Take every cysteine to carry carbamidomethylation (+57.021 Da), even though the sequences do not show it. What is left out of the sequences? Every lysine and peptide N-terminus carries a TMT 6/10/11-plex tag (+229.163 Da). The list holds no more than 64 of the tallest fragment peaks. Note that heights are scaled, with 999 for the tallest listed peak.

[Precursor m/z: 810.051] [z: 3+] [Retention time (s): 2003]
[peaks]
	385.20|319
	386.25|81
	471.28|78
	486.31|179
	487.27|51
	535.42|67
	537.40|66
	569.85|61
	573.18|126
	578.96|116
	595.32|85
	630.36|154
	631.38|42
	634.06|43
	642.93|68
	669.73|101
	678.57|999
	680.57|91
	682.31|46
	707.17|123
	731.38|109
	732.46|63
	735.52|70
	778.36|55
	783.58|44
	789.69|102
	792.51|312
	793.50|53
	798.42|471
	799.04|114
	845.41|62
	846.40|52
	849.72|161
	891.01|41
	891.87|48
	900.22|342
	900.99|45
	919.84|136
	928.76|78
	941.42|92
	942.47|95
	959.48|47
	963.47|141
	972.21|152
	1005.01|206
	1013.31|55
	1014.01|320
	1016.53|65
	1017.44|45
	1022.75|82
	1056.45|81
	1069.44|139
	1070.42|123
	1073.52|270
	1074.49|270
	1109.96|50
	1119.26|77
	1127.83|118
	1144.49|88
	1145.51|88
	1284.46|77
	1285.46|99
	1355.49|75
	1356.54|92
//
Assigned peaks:
y3 +PLR 385.20
y4 +T 486.31
y6 +GS 630.36
y7 +T 731.38
y8 +N 845.41
y9 +N 959.48
y10 +G 1016.53
y11 +G 1073.52
y11++ 537.40
y12 +A 1144.49
y14++ +SQ 680.57
b3 +DSY 595.32
b4 +S 682.31
b6 +QM 941.42
b7 +Q 1069.44
b8++ +S 578.96
b9 +Q 1284.46
b10 +A 1355.49
b10++ 678.57
b11++ +G 707.17
b13++ +GN 792.51
b14++ +N 849.72
b15++ +T 900.22
b17++ +GS 972.21
b18++ +T 1022.75
b20++ +PL 1127.83
y9-NH3 942.47
y11-NH3 1056.45
b15-H2O++ 891.01
y5 or y12++ 573.18
y3 isotope 386.25
y4 isotope 487.27
y6 isotope 631.38
y7 isotope 732.46
y10 isotope 1017.44
Proposed sequence: DSYSQMQSQAGGNNTGSTPLR (99%)
Modifications: only the fixed ones | Bonds covered: 15 of 20 | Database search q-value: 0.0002 | Protein match: Probable phospholipid-transporting ATPase IIB (ATP9B, O43861) | Precursor neutral mass: 2427.131 Da | Order taken from the database: D1-Y3, Q5-M6, G16-S17, P19-L20

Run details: Source species: Homo sapiens. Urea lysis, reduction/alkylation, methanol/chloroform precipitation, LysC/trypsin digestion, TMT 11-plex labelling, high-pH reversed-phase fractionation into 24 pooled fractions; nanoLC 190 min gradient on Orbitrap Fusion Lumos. The sample: run type: fraction series; strain: Jurkat; material: cells; health: T-cell acute lymphoblastic leukemia cell line; time: 4 hours; tmt channels: vehicle (DMSO) x3, ALV1 1 µM, ALV2 1 µM; fraction: 5. The digestion used trypsin. Acquired on Orbitrap Fusion Lumos with CID. Fragment tolerance: 0.5 m/z.